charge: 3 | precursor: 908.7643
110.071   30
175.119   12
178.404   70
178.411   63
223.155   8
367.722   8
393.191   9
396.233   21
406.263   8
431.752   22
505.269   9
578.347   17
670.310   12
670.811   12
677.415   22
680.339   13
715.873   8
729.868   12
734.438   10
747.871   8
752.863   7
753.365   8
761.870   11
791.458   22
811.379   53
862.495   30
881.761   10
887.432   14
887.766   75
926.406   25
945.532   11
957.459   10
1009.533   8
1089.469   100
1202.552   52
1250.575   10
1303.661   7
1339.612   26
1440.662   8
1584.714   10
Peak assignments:
y9: 1089.469
y7: 811.379
y10: 1202.552
b7: 862.495
immonium H: 110.071
y11: 1339.612
y8: 926.406
b4: 677.415
b6: 791.458
b3: 578.347
precursor-CH4SO 3+: 887.432
y6: 680.339
y11 2+ M+1: 670.811
y1: 175.119
y11 2+: 670.310
b13 2+: 761.870
b8-CH4SO: 945.532
b16 2+: 957.459
b5: 734.438
y14: 1584.714
y3: 393.191
b8: 1009.533
b13-H2O 2+ M+1: 753.365
y12: 1440.662
b1: 406.263
b13-H2O 2+: 752.863
Shortlist:
1. [+304.2071]-TATVGGAM[+15.9949]MGSTHIYDMSTVMSR	confident
Modifications: a TMTpro tag on the N-terminus and oxidation on M8
Precursor mass error: -0.0 ppm
Bonds covered: 17 of 22
Protein's organism: Homo sapiens
Order not fixed by the main ion series: A2-T3, G10-S11, S18-V20, M21-S22

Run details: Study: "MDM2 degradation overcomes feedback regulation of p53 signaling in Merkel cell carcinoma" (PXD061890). The sample was sourced from Homo sapiens. Cleavage enzyme: trypsin. Acquisition: HCD on Orbitrap Fusion Lumos.